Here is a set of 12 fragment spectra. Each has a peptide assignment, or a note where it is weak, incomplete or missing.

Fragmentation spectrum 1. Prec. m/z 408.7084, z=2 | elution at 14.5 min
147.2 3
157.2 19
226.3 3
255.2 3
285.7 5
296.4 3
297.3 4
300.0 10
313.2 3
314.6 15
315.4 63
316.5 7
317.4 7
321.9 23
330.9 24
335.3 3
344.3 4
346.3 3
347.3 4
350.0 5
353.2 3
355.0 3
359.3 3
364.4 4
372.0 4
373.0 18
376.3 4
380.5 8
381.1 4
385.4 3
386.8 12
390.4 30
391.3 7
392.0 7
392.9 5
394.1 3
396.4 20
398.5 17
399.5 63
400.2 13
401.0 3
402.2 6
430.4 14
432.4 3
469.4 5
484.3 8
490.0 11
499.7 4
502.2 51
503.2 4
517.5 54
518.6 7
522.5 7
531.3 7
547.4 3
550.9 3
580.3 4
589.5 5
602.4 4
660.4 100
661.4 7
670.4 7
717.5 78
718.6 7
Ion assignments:
147.2,y1
315.4,y3
430.4,y4
517.5,y5
660.4,y6
330.9,y6++
717.5,y7
157.2,b2
300.0,b3
502.2,b5
670.4,b7
321.9,y6-H2O++
484.3,b5-H2O
399.5,parent-H2O++
503.2,b5 13C
518.6,y5 13C
661.4,y6 13C
718.6,y7 13C
Putative peptide: VGE[Methyl]SDPAK
Chance of being right: 90%
Alternative assignments: -
Residues the ladder does not order: P6-A7

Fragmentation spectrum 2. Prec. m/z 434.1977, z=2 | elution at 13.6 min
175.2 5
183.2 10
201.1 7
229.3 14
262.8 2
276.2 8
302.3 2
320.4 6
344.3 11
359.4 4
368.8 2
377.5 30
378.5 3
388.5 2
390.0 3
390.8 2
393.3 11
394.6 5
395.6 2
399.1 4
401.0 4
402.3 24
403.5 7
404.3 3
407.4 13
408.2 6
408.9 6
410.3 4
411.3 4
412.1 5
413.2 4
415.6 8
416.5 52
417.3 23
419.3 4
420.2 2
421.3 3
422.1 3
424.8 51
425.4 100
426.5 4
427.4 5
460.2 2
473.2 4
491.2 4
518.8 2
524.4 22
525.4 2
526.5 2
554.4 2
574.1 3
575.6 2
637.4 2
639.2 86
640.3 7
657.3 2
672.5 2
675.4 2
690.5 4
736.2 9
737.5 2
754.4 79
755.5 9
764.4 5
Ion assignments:
175.2,y1
276.2,y2
524.4,y4
639.2,y5
754.4,y6
229.3,b2
344.3,b3
491.2,b4
359.4,y3-H2O
473.2,b4-H2O
675.4,b6-H2O
201.1,a2
425.4,parent-H2O++
525.4,y4 13C
640.3,y5 13C
755.5,y6 13C
Putative peptide: LN[Deamidated]DM[Oxidation]TTR
Chance of being right: 99%
Alternative assignments: -
Residues the ladder does not order: none

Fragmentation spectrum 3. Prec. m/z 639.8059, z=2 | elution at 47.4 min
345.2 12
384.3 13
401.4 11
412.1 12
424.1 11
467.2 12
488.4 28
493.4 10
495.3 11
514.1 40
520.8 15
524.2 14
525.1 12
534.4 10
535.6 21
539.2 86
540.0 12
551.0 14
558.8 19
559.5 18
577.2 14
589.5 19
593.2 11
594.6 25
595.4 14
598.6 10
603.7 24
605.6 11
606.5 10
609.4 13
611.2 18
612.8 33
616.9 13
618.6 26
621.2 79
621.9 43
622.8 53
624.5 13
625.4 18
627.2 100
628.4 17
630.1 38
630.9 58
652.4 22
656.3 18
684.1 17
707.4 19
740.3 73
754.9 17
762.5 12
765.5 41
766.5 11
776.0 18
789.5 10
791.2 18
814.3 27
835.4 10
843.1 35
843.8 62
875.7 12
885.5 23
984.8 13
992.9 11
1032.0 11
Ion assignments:
424.1,y3
539.2,y4
652.4,y5
765.5,y6
514.1,b4
627.2,b5
740.3,b6
630.9,parent-H2O++
540.0,y4 13C
628.4,b5 13C
766.5,y6 13C
Putative peptide: C[Carbamidomethyl]Q[Ammonia-loss]EILIDNYK
Chance of being right: 55%
Alternative assignments: -

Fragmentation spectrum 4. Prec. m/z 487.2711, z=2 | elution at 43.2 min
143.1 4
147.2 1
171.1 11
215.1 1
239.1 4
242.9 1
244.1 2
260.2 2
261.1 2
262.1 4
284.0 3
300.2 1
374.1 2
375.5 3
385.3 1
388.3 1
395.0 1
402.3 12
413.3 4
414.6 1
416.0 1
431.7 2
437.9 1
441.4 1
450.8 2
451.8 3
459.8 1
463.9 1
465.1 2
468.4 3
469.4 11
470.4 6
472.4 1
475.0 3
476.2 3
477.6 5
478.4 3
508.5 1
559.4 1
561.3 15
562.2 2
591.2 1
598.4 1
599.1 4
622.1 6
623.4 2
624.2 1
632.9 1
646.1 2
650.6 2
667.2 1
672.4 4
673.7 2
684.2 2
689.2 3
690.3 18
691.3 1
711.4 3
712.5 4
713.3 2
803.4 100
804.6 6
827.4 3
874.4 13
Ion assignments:
262.1,y2
561.3,y4
690.3,y5
803.4,y6
402.3,y6++
874.4,y7
171.1,b2
413.3,b4
712.5,b6
827.4,b7
672.4,y5-H2O
143.1,a2
562.2,y4 13C
691.3,y5 13C
713.3,b6 13C
804.6,y6 13C
Putative peptide: VALEWLN[Deamidated]K
Chance of being right: 95%
Alternative assignments: -
Residues the ladder does not order: W5-L6

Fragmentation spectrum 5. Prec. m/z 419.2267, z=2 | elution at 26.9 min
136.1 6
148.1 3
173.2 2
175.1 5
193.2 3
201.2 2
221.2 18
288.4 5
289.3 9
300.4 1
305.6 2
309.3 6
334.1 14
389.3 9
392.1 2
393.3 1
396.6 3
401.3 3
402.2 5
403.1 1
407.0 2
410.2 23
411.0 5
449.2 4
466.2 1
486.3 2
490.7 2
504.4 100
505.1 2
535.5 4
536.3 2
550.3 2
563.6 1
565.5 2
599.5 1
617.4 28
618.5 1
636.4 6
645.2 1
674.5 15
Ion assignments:
175.1,y1
288.4,y2
389.3,y3
504.4,y4
617.4,y5
309.3,y5++
674.5,y6
221.2,b2
334.1,b3
449.2,b4
550.3,b5
193.2,a2
410.2,parent-H2O++
618.5,y5 13C
Putative peptide: YGIN[Deamidated]TIR
Chance of being right: 99%
Alternative assignments: -
Residues the ladder does not order: none

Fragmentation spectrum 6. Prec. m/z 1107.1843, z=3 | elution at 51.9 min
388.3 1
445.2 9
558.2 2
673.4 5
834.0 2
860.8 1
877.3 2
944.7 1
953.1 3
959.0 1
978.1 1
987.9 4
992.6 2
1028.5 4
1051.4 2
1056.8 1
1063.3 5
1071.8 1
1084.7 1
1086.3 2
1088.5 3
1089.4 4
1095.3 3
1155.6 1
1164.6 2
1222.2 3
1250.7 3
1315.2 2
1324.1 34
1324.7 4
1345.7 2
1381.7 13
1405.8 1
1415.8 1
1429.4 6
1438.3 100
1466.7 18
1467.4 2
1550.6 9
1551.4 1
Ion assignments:
445.2,y5
992.6,y10
987.9,y20++
953.1,b18++
1164.6,b22++
1222.2,b23++
1250.7,b24++
1324.1,b25++
1381.7,b26++
1438.3,b27++
1466.7,b28++
1550.6,b30++
1315.2,b25-H2O++
1429.4,b27-H2O++
Putative peptide: DITYSDLTLHSVSTSANVAHNTDGFDIGPASN
Chance of being right: 90%
Alternative assignments: -
Cleavage: one end was not made by the enzyme
Residues the ladder does not order: D1-V12, S13-V18, A19-T22, P29-A30, S31-N32

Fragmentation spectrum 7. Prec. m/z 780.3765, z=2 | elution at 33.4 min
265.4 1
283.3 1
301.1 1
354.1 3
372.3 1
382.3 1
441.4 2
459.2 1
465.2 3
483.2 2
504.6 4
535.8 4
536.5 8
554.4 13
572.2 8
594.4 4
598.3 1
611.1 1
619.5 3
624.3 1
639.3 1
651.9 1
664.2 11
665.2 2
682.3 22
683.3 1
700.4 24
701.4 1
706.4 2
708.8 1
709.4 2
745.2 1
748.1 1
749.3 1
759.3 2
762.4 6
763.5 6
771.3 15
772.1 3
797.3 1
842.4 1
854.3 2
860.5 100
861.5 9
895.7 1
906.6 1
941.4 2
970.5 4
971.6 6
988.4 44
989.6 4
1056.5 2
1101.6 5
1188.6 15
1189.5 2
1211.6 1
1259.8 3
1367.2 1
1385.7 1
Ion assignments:
504.6,y3
619.5,y4
706.4,y5
763.5,y6
860.5,y7
988.4,y8
1101.6,y9
1188.6,y10
1259.8,y11
709.4,y13++
572.2,b7
700.4,b8
941.4,b11
1056.5,b12
970.5,y8-H2O
971.6,y8-NH3
354.1,b5-H2O
441.4,b6-H2O
554.4,b7-H2O
682.3,b8-H2O
771.3,parent-H2O++
683.3,b8-H2O 13C
701.4,b8 13C
861.5,y7 13C
989.6,y8 13C
1189.5,y10 13C
Putative peptide: AAGTASIQPGSDWE[Methyl]R
Chance of being right: 85%
Alternative assignments: -
Residues the ladder does not order: G3-T4, W13-R15

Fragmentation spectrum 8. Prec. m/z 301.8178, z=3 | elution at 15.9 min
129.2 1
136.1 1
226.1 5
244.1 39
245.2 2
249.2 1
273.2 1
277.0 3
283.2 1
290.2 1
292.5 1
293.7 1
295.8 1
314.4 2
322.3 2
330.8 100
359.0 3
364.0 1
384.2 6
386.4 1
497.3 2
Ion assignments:
244.1,y2
359.0,y3
277.0,b2
330.8,b5++
226.1,y2-H2O
Putative peptide: YIMHDPK
Chance of being right: 90%
Alternative assignments: -
Residues the ladder does not order: Y1-I2, M3-H4, P6-K7

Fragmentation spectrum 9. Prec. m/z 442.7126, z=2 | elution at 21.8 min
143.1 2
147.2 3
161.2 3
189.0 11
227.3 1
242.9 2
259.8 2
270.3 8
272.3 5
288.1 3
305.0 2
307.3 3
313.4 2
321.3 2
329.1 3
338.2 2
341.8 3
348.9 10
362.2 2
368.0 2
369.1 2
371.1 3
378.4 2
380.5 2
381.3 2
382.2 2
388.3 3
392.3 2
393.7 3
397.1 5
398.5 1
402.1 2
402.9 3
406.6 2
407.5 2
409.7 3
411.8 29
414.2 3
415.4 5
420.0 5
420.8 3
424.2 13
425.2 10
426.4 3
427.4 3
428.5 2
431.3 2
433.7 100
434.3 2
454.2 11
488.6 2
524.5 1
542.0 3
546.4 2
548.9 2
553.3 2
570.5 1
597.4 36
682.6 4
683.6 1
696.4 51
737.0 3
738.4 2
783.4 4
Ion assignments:
147.2,y1
321.3,y2
597.4,y4
696.4,y5
348.9,y5++
783.4,y6
189.0,b2
288.1,b3
738.4,b6
433.7,parent-H2O++
Putative peptide: TSVEFC[Propionamide]K
Chance of being right: 45%
Alternative assignments: -

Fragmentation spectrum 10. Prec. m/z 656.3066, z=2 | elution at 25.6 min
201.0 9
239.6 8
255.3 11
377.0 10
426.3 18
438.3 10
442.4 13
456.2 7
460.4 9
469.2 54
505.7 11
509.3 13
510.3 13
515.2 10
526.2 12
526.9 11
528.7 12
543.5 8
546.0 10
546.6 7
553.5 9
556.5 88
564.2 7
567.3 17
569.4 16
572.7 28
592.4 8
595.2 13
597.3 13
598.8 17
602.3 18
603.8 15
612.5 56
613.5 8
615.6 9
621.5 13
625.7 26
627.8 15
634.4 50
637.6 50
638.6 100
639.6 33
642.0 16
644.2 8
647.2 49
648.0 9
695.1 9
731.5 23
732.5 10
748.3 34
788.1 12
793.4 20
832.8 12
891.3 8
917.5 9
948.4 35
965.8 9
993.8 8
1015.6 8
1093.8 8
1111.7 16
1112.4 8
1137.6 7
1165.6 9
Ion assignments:
634.4,y6
748.3,y7
948.4,y9
1111.7,y10
556.5,y10++
201.0,b2
564.2,b5
793.4,b7
1165.6,b11
891.3,b8-NH3
1137.6,a11
647.2,parent-H2O++
Putative peptide: AEYSLNDN[Deamidated]GTVK
Chance of being right: 95%
Alternative assignments: -
Residues the ladder does not order: A1-E2, S4-L5, N8-V11

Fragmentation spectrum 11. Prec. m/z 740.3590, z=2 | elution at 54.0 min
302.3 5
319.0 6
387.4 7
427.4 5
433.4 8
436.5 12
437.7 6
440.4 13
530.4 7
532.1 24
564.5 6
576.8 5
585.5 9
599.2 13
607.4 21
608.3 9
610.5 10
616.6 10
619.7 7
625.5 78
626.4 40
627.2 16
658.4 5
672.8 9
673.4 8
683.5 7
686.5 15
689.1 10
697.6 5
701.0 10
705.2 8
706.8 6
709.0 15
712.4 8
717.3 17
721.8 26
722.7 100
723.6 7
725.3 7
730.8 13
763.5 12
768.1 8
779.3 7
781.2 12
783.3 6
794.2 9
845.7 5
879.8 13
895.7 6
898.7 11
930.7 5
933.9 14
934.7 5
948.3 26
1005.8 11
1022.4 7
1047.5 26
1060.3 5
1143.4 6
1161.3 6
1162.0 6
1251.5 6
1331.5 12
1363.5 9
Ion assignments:
319.0,y3
948.3,y9
1047.5,y10
532.1,b4
717.3,b6
1161.3,b10
1363.5,y12-NH3
1143.4,b10-H2O
Putative peptide: VFWVGQDESLSNV
Chance of being right: 25%
Alternative assignments: -

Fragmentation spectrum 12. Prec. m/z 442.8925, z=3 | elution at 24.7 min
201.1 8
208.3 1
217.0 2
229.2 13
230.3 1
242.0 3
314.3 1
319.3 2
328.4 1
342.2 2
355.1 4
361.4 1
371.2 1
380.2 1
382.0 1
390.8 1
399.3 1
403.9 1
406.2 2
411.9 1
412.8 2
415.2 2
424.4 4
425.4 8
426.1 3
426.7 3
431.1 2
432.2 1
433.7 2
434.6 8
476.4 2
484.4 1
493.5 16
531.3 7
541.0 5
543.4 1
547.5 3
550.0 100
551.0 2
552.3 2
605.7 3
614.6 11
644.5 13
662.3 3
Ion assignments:
319.3,y3
547.5,y5
662.3,y6
493.5,y9++
550.0,y10++
614.6,y11++
229.2,b2
342.2,b3
541.0,y10-H2O++
201.1,a2
Putative peptide: VEIVSHN[Deamidated]DLSGR
Chance of being right: 95%
Alternative assignments: -
Residues the ladder does not order: V4-H6, D8-L9, S10-R12

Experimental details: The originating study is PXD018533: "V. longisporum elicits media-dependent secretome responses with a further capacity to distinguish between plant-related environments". Biological source: Verticillium longisporum. The sample: strain: Vl43; material: culture supernatant (exoproteome); medium: simulated xylem medium; time: 4 days in test medium after 4 days pre-culture. The sample was digested using trypsin. Peptides were fragmented with CID and the spectra were recorded on LTQ Orbitrap Velos. The fragment scans are low resolution (about ±0.5 m/z).